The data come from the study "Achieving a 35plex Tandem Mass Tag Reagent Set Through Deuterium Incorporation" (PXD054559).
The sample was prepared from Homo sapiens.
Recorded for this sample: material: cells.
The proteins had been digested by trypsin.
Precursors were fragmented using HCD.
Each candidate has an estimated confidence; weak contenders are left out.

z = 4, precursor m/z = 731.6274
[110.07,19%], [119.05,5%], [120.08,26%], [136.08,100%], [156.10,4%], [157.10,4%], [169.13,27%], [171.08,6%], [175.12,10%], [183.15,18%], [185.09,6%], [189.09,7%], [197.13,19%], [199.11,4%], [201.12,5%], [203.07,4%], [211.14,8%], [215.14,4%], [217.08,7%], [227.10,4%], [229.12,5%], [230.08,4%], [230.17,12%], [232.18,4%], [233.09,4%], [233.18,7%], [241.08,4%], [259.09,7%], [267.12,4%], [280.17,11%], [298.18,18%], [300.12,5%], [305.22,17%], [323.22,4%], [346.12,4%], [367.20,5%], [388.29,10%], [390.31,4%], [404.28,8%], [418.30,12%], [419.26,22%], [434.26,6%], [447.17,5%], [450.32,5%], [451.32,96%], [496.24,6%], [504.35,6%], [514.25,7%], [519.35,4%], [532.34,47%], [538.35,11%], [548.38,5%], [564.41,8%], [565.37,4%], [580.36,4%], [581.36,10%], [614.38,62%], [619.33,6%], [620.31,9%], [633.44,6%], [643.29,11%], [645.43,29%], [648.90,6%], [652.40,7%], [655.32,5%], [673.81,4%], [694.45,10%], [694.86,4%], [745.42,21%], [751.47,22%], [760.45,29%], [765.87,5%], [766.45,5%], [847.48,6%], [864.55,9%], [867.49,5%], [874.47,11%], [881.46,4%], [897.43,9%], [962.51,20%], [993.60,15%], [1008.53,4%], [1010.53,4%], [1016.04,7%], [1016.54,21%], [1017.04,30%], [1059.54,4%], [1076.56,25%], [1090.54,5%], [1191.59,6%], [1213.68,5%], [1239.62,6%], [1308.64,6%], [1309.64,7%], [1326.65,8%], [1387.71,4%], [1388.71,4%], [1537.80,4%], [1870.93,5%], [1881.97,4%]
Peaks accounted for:
451.32	y1
614.38	y2
745.42	y3
874.47	y4
1090.54	y6
1191.59	y7
1387.71	y9
419.26	b1
532.34	b2
645.43	b3
760.45	b4
847.48	b5
962.51	b6
1076.56	b7
1239.62	b8
1326.65	b9
1308.64	b9-H2O
504.35	a2
157.10	SP-CO internal
169.13	PV-CO internal
171.08	TS-H2O internal
183.15	PI-CO internal
185.09	SP internal
189.09	TS internal
197.13	PV internal
201.12	VT internal
203.07	DS internal
211.14	PI internal
217.08	SE internal
229.12	LD internal
230.08	DN internal
241.08	EE-H2O internal
259.09	EE internal
280.17	SPI-H2O internal
298.18	SPI internal
346.12	SEE internal
447.17	TSEE internal
514.25	PVTSE internal
643.29	PVTSEE internal
136.08	imm(Y)
305.22	intact tag
1309.64	b9-H2O isotope
1388.71	y9 isotope
Top hit: [+304.2071]-NILDSDNYSPIPVTSEEMYK[+304.2071], confident
Modified residues: a TMTpro tag on the N-terminus and a TMTpro tag on K20 | Theoretical neutral mass: 2922.4818 Da | Explained intensity: 62% | Cleavages seen: 16 of 19 | Protein: Exocyst complex component 6B (EXOC6B, Q9Y2D4) | Taxon: Homo sapiens | Measured neutral mass: 2922.480 Da